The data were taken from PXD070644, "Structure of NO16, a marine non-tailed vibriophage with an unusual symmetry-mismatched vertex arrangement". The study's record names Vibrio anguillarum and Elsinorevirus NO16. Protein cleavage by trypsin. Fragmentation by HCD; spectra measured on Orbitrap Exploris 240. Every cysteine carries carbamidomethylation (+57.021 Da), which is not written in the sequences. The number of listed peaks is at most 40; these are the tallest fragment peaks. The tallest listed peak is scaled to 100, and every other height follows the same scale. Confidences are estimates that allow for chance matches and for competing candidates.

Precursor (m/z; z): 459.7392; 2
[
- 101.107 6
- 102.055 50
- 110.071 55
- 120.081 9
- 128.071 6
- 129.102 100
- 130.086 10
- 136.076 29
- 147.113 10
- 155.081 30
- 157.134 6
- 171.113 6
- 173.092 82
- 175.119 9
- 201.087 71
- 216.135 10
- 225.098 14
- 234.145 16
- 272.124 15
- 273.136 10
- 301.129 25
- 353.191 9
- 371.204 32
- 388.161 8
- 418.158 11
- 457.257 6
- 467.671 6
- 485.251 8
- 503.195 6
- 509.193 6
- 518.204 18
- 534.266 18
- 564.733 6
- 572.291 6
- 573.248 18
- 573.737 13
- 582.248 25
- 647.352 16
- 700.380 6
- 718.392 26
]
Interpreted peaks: y1 +K = 147.113, y2 +S = 234.145, y3 +H = 371.204, y4 +Y = 534.266, y5 +L = 647.352, y6 +A = 718.392, b2 +AE = 201.087, b3 +A = 272.124, y1-H2O = 129.102, y1-NH3 = 130.086, y2-H2O = 216.135, y3-H2O = 353.191, y6-H2O = 700.380, a2 = 173.092, HS internal = 225.098, YH-CO internal = 273.136, YH internal = 301.129, YHS internal = 388.161, ALYH internal = 485.251, imm K = 101.107, imm E = 102.055, imm H = 110.071, imm Y = 136.076
Match: AEALYHSK 0.99
Mods: none
Elemental formula: C41H63N11O13
Monoisotopic mass: 917.4607 Da
Error: +3.4 ppm
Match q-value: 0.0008
Source protein: Keratin, type II cytoskeletal 2 epidermal (KRT2, P35908)
Residues: 367-374
Taxon: Homo sapiens
Residues the ladder does not order: A1-E2